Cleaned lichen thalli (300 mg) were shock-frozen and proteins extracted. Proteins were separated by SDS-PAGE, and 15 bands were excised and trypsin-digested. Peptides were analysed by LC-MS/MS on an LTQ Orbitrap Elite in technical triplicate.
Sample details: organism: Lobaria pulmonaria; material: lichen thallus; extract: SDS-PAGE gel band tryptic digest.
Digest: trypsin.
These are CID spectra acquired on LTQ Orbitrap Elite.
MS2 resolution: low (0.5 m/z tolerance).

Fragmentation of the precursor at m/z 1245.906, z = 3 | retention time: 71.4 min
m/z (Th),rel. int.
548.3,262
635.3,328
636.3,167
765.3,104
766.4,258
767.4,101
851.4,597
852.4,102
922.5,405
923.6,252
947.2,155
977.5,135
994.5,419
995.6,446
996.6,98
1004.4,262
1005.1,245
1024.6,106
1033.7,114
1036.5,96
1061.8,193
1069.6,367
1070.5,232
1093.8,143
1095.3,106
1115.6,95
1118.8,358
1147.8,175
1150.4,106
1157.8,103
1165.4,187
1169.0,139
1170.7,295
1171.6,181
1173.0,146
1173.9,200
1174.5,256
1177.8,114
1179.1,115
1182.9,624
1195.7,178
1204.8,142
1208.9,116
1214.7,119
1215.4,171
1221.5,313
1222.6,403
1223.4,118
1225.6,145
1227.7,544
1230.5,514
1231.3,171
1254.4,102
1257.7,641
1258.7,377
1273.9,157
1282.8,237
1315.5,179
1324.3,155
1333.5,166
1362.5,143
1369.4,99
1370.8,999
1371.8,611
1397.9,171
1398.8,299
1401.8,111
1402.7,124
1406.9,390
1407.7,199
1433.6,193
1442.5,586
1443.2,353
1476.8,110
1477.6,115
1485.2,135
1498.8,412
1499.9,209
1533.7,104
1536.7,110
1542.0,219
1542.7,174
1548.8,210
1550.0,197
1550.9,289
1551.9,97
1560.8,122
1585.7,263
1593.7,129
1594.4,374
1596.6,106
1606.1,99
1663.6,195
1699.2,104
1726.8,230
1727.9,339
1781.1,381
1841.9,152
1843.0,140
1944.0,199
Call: HSHYAAVNNPYFFDQTDGGN[+0.9840]GALSTFASESPIYR isolated at M+1 - more likely than not, 80%
Observed mass: 3734.696 Da (M+1 peak)
Peak labels:
| m/z | ion |
|---|---|
| 548.3 | y4 |
| 635.3 | y5 |
| 636.3 | y5 13C |
| 766.4 | b7 |
| 767.4 | b7 13C |
| 851.4 | y7 |
| 852.4 | y7 13C |
| 922.5 | y8 |
| 923.6 | y8 13C |
| 947.2 | b16++ |
| 977.5 | b9-NH3 |
| 994.5 | b9 |
| 995.6 | b17-H2O++ |
| 1036.5 | y20++ |
| 1061.8 | b19++ |
| 1069.6 | y9 |
| 1070.5 | y9 13C |
| 1118.8 | b20++ |
| 1147.8 | b21++ |
| 1170.7 | y10 |
| 1171.6 | y10 13C |
| 1182.9 | b22++ |
| 1257.7 | y11 |
| 1258.7 | y11 13C |
| 1370.8 | y12 |
| 1371.8 | y12 13C |
| 1401.8 | b12 |
| 1406.9 | b26++ |
| 1442.5 | b27++ |
| 1485.2 | y27++ |
| 1498.8 | y14 |
| 1499.9 | y14 13C |
| 1548.8 | b13 |
| 1550.0 | b13 13C |
| 1550.9 | b29++ |
| 1594.4 | b30++ |
| 1606.1 | y30++ |
| 1727.9 | y17 |
| 1781.1 | b33++ |
| 1944.0 | y19 |